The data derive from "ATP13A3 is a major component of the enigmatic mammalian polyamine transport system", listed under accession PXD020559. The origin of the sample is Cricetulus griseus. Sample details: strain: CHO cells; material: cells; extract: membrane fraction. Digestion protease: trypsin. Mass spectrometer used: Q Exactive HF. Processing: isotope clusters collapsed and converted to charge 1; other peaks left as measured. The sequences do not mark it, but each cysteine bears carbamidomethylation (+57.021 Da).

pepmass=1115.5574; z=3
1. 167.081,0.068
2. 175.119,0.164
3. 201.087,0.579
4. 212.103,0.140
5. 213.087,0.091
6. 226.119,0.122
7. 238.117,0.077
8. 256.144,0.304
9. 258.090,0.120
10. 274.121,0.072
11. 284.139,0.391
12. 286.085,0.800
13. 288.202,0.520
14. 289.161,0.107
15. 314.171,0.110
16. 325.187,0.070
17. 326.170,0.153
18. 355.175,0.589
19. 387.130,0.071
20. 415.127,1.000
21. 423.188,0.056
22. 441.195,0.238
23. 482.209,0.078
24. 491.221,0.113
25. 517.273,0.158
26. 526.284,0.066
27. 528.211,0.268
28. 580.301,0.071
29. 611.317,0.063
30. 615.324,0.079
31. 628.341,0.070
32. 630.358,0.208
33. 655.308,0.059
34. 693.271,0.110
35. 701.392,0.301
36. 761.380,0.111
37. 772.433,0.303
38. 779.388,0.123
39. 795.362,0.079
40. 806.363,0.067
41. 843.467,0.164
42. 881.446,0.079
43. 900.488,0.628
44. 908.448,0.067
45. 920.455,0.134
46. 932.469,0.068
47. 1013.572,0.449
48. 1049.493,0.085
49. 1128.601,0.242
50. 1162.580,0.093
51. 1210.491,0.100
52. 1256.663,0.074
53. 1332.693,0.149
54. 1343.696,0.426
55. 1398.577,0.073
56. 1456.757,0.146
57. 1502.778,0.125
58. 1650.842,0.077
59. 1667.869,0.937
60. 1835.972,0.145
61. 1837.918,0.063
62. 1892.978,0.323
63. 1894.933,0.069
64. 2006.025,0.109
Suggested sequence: CAAELPWAPDLDLGPAPNLSQDLGAAALNDLR (very strong)
PTMs: only the fixed ones
Elemental formula: C146H230N40O48S
Theoretical neutral mass: 3343.6507 Da
Mass error: -0.1 ppm
Bond coverage: 15 of 31
From protein: procollagen-proline 3-dioxygenase (P3h1, A0A9J7FC26)
Location: 80-111
What each peak is: 175.119 [y1]; 201.087 [internal AE]; 212.103 [internal PN]; 213.087 [internal PD]; 226.119 [internal GPA]; 256.144 [internal PW-CO]; 284.139 [internal PW]; 288.202 [y2]; 314.171 [internal AEL]; 325.187 [internal PNL]; 326.170 [internal PDL]; 355.175 [internal PWA]; 441.195 [internal PDLD]; 517.273 [y4]; 630.358 [y5]; 655.308 [internal PNLSQD]; 701.392 [y6]; 772.433 [y7]; 843.467 [y8]; 900.488 [y9]; 1013.572 [y10]; 1128.601 [y11]; 1256.663 [y12]; 1343.696 [y13]; 1650.842 [y16-NH3]; 1667.869 [y16]; 1835.972 [y18]; 1892.978 [y19]